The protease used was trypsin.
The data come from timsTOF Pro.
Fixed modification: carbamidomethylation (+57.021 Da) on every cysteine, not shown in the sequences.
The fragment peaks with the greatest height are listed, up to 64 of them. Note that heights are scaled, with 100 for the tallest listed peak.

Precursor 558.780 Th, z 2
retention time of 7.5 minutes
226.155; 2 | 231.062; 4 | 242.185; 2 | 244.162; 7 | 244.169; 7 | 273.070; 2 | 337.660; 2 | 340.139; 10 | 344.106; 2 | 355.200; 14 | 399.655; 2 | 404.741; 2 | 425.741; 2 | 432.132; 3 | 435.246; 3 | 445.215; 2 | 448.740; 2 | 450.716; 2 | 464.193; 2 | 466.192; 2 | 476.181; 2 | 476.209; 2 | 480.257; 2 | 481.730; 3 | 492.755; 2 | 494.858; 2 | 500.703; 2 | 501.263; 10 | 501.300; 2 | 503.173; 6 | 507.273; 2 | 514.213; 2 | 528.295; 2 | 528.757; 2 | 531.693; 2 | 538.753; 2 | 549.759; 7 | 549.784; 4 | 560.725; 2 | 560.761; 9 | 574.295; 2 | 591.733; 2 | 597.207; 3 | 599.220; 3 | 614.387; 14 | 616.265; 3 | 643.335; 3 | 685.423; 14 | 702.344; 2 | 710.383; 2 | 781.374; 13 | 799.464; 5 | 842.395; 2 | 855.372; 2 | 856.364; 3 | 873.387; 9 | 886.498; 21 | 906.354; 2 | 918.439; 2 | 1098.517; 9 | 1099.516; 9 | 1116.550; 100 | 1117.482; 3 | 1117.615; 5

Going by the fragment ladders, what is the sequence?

The neutral mass calculated from the precursor m/z 558.780 and charge 2+ is 1115.545 Da.

The y series goes from the C-terminus, and its starting value is water plus a proton (19.018):
y2 244.162: +225.144 = tentatively K + P, order unknown
y4 501.300: +257.138 = tentatively E + K, or R + T, order unknown
y5 614.387: +113.087 = L/I
y6 685.423: +71.036 = A
y7 799.464: +114.041 = N
y8 886.498: +87.034 = S
From the last y ion to the intact peptide (MH+): 230.05 = a gap consistent with D + D

The b ions, taken from the N-terminus, build up from a proton (1.007):
b2 231.062: +230.055 = a gap consistent with D + D
b4 432.132: +201.070 = tentatively N + S, order unknown
b5 503.173: +71.041 = A
b6 616.265: +113.092 = L/I
b8 873.387: +257.122 = tentatively A + W, or E + K, order unknown
MH+ - H2O - last b ion: 225.16 = tentatively K + P, order unknown

What the steps support is [230.055 Da]SNAL[257.122 Da][225.144 Da]; they leave the rest open. L stands for leucine or isoleucine, which have the same mass.

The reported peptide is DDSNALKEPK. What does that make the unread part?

230.055 = DD (calculated 230.054)
257.122 = KE (calculated 257.138)
225.144 = PK (calculated 225.148)
The peptide's calculated mass is 1115.546 Da.

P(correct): 0.99
Identified fragments: 226.155 is y2-18, 231.062 is b2, 244.162 is y2, 355.200 is y3-18, 432.132 is b4, 435.246 is y8-17(2+), 492.755 is y9-17(2+), 501.263 is y9(2+), 501.300 is y4, 503.173 is b5, 549.784 is p-18(2+), 599.220 is b6-17, 614.387 is y5, 616.265 is b6, 685.423 is y6, 799.464 is y7, 855.372 is b8-18, 856.364 is b8-17, 873.387 is b8, 886.498 is y8, 1116.550 is p